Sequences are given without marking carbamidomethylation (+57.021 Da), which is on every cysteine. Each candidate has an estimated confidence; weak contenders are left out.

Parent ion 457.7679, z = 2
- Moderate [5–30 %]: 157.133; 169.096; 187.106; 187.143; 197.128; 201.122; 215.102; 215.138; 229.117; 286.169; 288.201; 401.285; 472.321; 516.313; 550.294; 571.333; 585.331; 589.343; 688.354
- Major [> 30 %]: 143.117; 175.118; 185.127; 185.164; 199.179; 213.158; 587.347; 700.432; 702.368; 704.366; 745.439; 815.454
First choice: VDLDALLR
Confidence: 0.90
Modifications: none
Formula: C40H71N11O13
Calculated mass: 913.5233 Da
Bonds covered: 7 of 7
Precursor neutral mass: 913.521 Da
Fragment annotation: y1 (175.118) | a2 (187.106) | b2 (215.102) | y2 (288.201) | y3 (401.285) | y4 (472.321) | y5 (587.347) | y6 (700.432) | y7 (815.454)

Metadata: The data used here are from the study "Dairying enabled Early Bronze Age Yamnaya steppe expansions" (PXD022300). Conditions of this sample: organism: Homo sapiens; material: dental calculus (ancient). The protein sample was treated with trypsin for digestion. Instrument = Q Exactive HF.